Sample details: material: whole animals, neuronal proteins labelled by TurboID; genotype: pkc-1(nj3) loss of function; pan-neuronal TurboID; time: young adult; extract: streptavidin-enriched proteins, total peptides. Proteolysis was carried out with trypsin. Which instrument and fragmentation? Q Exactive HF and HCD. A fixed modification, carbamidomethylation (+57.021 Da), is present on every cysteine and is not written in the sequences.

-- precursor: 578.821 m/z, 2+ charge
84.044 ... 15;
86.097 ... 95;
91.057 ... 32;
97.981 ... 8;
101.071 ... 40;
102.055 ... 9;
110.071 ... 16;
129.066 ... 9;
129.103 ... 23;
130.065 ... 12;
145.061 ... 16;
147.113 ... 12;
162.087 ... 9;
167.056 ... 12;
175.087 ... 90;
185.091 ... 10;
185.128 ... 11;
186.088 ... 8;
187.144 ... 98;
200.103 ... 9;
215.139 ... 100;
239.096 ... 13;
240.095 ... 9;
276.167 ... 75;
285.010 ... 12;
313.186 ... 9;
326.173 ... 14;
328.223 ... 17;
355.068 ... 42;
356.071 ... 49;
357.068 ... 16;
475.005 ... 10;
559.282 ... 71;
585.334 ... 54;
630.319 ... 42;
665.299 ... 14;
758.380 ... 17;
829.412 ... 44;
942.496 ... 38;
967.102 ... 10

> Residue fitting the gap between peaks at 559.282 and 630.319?
The gap is 71.037, which matches alanine (A), residue mass 71.037.

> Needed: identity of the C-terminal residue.
Arginine, written R.

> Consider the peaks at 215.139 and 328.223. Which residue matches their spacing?
The step is 113.084; leucine or isoleucine (L/I) has residue mass 113.084 and matches it.

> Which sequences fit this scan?
TLLAQAPADTR
Conf.: secure

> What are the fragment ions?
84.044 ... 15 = imm Q-NH3;
86.097 ... 95 = imm L/I;
91.057 ... 32 = ?;
97.981 ... 8 = ?;
101.071 ... 40 = imm Q;
102.055 ... 9 = ?;
110.071 ... 16 = ?;
129.066 ... 9 = ?;
129.103 ... 23 = ?;
130.065 ... 12 = ?;
145.061 ... 16 = ?;
147.113 ... 12 = ?;
162.087 ... 9 = ?;
167.056 ... 12 = ?;
175.087 ... 90 = ?;
185.091 ... 10 = ?;
185.128 ... 11 = internal-LA;
186.088 ... 8 = ?;
187.144 ... 98 = a2;
200.103 ... 9 = internal-AQ;
215.139 ... 100 = b2;
239.096 ... 13 = ?;
240.095 ... 9 = ?;
276.167 ... 75 = y2;
285.010 ... 12 = ?;
313.186 ... 9 = internal-LAQ;
326.173 ... 14 = ?;
328.223 ... 17 = b3;
355.068 ... 42 = ?;
356.071 ... 49 = ?;
357.068 ... 16 = ?;
475.005 ... 10 = ?;
559.282 ... 71 = y5;
585.334 ... 54 = ?;
630.319 ... 42 = y6;
665.299 ... 14 = ?;
758.380 ... 17 = y7;
829.412 ... 44 = y8;
942.496 ... 38 = y9;
967.102 ... 10 = ?

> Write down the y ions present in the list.
y2, y5, y6, y7, y8 and y9.

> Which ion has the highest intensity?
The m/z 215.139 peak is b2, meaning the first 2 residues (TL), charge 1+.